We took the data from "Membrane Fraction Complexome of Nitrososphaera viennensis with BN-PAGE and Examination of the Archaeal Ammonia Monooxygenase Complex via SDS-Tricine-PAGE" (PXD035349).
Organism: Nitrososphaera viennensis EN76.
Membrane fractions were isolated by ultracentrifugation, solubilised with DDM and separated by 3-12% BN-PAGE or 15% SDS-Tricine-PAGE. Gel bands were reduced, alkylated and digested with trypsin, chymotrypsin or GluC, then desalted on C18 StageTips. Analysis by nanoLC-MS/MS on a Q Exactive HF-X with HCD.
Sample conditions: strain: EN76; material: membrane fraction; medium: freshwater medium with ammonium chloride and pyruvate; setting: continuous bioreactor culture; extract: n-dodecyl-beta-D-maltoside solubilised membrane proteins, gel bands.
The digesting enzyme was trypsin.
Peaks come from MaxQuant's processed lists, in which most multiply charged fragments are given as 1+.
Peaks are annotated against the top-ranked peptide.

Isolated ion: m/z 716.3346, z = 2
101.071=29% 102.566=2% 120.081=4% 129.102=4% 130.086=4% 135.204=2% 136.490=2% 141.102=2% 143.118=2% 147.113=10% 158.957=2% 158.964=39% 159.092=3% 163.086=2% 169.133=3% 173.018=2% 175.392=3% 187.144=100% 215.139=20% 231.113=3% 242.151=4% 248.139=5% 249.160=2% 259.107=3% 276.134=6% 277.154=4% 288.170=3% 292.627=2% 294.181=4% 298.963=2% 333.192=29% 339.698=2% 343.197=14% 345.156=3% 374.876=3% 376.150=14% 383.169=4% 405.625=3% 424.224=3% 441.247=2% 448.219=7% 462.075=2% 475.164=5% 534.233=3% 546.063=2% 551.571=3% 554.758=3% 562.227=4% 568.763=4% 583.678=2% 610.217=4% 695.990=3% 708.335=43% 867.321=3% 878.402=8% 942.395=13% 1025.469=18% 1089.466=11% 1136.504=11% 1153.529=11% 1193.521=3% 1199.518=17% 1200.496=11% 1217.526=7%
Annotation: 101.071 imm(Q); 120.081 imm(F); 129.102 y1-H2O; 130.086 y1-NH3; 147.113 y1; 159.092 imm(W); 187.144 a2; 215.139 b2; 242.151 IQ internal; 248.139 QF-CO internal; 276.134 QF internal; 333.192 y2; 343.197 b3; 376.150 PYD internal; 448.219 y3; 562.227 PYDW internal; 708.335 y5; 878.402 y7-CH4SO; 942.395 y7; 1025.469 y8-CH4SO; 1089.466 y8; 1153.529 y9-CH4SO; 1199.518 y9-H2O; 1200.496 y9-NH3; 1217.526 y9
Candidates, best first:
1) TIQFSM[Oxidation]PYDWK (prob. 0.99)
Mods: oxidation on M6; Formula: C67H94N14O19S; Calculated monoisotopic mass: 1430.6540 Da; Precursor mass error: +0.4 ppm; Intensity explained: 72%; Bonds covered: 7 of 10; From protein: Uncharacterized protein (NVIE_028080, A0A060HKP0); Location: 228-238; Protein's organism: Nitrososphaera viennensis